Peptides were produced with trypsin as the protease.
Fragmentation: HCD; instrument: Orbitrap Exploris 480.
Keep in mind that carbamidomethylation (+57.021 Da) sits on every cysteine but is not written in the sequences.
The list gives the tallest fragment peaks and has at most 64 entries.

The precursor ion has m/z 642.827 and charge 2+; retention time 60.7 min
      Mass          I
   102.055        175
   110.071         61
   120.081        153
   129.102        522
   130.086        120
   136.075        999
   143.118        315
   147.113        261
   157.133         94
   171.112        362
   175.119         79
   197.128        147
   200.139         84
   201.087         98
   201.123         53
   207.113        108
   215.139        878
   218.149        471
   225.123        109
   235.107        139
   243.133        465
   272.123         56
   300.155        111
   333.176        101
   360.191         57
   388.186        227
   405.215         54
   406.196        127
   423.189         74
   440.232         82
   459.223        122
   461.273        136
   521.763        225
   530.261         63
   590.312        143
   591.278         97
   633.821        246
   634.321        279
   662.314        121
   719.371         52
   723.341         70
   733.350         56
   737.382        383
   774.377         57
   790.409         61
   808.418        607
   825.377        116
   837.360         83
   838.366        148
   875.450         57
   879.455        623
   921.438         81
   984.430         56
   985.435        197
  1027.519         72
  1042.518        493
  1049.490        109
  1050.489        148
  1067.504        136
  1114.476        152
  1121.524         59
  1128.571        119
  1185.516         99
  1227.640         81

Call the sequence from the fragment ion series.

A neutral mass of 1283.639 Da follows from the precursor at m/z 642.827 with charge 2+.

y series read C-terminus first; origin at water plus a proton (19.018):
y1 147.113: +128.095 = K
y2 218.149: +71.036 = A
y3 333.176: +115.027 = D
y4 461.273: +128.097 = K
y5 590.312: +129.039 = E
y6 737.382: +147.070 = F
y7 808.418: +71.036 = A
y8 879.455: +71.037 = A
y9 1042.518: +163.063 = Y
Taking the last y ion from MH+ leaves 242.13 = a gap, perhaps E + L/I, or K + N

We read the b series from the N-terminus, starting from a proton (1.007):
b2 243.133: +242.126 = a gap, perhaps E + L/I, or K + N
b3 406.196: +163.063 = Y
b? 1067.504: +661.308 = an unresolved gap
Remaining mass between the last b ion and MH+ - H2O: 199.13 = a gap, perhaps A + K

So far the sequence reads [242.126 Da]YAAFEKDAK, with masses in place of the unread parts.

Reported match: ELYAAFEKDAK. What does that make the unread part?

242.126 = EL (calculated 242.127)
Peptide mass: 1283.640 Da (calculated).

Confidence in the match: 99%
Fragment matches: 136.075: imm. Y, 215.139: a2, 879.455: y8, 808.418: y7, 129.102: y1-H2O, 1042.518: y9, 218.149: y2, 243.133: b2, 737.382: y6, 634.321: prec-H2O(2+) isotope, 147.113: y1, 633.821: prec-H2O(2+), 388.186: b3-H2O, 521.763: y9(2+), 102.055: a1, 120.081: imm. F, 590.312: y5, 235.107: int. YA, 1067.504: b9, 461.273: y4, 406.196: b3, 459.223: b4-H2O, 130.086: y1-NH3, 225.123: b2-H2O, 1049.490: b9-H2O, 207.113: int. YA-CO, 333.176: y3, 200.139: y2-H2O, 440.232: y8(2+), 530.261: b5-H2O, 790.409: y7-H2O, 360.191: y6-H2O(2+), 405.215: int. FEK, 201.123: y2-NH3, 719.371: y6-H2O